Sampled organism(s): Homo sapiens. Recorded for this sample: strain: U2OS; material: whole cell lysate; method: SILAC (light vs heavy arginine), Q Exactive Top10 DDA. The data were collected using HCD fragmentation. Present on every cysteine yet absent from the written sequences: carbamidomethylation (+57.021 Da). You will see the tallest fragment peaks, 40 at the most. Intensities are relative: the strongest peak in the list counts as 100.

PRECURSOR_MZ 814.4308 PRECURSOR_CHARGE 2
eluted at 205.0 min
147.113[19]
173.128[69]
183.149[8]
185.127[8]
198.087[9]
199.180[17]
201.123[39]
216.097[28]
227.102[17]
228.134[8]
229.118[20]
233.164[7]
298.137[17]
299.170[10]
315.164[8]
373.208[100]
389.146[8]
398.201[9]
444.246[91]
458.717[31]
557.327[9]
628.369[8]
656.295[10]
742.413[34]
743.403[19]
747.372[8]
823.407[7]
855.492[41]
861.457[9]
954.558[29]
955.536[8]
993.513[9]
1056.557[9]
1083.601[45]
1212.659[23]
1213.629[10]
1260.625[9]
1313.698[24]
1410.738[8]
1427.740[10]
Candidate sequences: {"SINTEEVINAIAPEK": "confident, 99%"}
Modifications: none; Formula: C70H118N18O26; Monoisotopic mass: 1626.8465 Da; Mass error: +0.4 ppm; Intensity explained: 80%; Source protein: C-1-tetrahydrofolate synthase, cytoplasmic (MTHFD1, P11586); Residues: 108-122; Organism: Homo sapiens; Residues whose order the peaks leave open: S1-I2, P13-E14
Identified fragments:
147.113[19] "y1"
173.128[69] "a2"
183.149[8] "?"
185.127[8] "int(AI)"
198.087[9] "int(NT-H2O)"
199.180[17] "?"
201.123[39] "b2"
216.097[28] "int(NT)"
227.102[17] "int(PE)"
228.134[8] "int(IN)"
229.118[20] "int(EV)"
233.164[7] "?"
298.137[17] "b3-NH3"
299.170[10] "int(INA)"
315.164[8] "b3"
373.208[100] "y3"
389.146[8] "?"
398.201[9] "b4-H2O"
444.246[91] "y4"
458.717[31] "?"
557.327[9] "y5"
628.369[8] "y6"
656.295[10] "b6-H2O"
742.413[34] "y7"
743.403[19] "?"
747.372[8] "?"
823.407[7] "?"
855.492[41] "y8"
861.457[9] "?"
954.558[29] "y9"
955.536[8] "?"
993.513[9] "?"
1056.557[9] "?"
1083.601[45] "y10"
1212.659[23] "y11"
1213.629[10] "?"
1260.625[9] "?"
1313.698[24] "y12"
1410.738[8] "?"
1427.740[10] "y13"